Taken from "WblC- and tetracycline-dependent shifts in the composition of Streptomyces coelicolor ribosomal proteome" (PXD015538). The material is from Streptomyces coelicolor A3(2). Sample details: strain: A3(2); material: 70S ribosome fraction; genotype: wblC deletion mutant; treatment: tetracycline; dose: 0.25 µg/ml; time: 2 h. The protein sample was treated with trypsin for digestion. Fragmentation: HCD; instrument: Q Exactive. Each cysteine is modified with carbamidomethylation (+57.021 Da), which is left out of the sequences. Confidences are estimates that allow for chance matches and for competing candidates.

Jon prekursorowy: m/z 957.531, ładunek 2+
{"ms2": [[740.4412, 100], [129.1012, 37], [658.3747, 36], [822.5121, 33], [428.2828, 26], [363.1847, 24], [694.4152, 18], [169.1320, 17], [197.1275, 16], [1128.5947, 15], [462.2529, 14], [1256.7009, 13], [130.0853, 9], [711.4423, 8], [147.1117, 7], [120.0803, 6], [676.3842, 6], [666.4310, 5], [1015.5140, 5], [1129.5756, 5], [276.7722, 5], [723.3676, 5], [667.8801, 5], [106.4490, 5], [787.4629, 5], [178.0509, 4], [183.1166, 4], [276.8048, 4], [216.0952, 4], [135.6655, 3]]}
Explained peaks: 120.0803 is imm. F; 129.1012 is y1-H2O; 130.0853 is y1-NH3; 147.1117 is y1; 169.1320 is int(PV-CO); 197.1275 is int(PV); 363.1847 is y3; 462.2529 is y4; 658.3747 is y6; 694.4152 is int(PRDVLL); 740.4412 is y13(2+); 1015.5140 is b9; 1128.5947 is b10; 1256.7009 is b11
Leading candidate: AFTDPRDVLLKPVVSEK (confidence 90%)
PTMs: none
Elemental formula: C87H144N22O26
Protein match: Large ribosomal subunit protein uL23 (rplW, Q9L0D8)
Species: Streptomyces coelicolor
Order not fixed by the main ion series: A1-D4, P5-L9, P12-V13, S15-E16